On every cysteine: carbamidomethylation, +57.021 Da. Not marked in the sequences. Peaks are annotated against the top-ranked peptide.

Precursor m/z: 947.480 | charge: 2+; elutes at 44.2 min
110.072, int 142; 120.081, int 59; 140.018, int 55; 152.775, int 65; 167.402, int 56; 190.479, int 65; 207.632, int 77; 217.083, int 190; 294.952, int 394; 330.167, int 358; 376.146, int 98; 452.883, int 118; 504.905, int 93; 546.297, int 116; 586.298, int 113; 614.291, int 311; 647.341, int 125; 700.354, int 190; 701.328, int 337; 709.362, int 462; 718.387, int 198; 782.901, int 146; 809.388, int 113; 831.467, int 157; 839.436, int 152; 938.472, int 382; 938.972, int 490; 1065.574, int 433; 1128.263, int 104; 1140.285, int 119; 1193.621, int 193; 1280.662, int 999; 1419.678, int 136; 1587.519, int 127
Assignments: 546.297: y5; 647.341: y6 +T; 718.387: y7 +A; 831.467: y8 +L; 1065.574: y10 +SF; 1193.621: y11 +Q; 1280.662: y12 +S; 709.362: y13++ +H; 782.901: y14++ +F; 839.436: y15++ +I; 217.083: b2 +SE; 330.167: b3 +I; 614.291: b5 +FH; 701.328: b6 +S; 700.354: y13-H2O++; 586.298: a5; 938.472: prec-H2O++; 938.972: prec-NH3++; 110.072: Imm-H; 120.081: Imm-F
Potential peptides: {"SEIFHSQSFLATGSNLR": "99%"}
Mods: none
Source protein: Septin-10 (SEPTIN10, Q9P0V9)
Protein positions: 427-443
Neutral mass: 1892.945 Da
Residues the ladder does not order: S1-E2, S8-F9, G13-R17

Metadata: Sample source (organism): Homo sapiens. MS2 fragmentation method: HCD.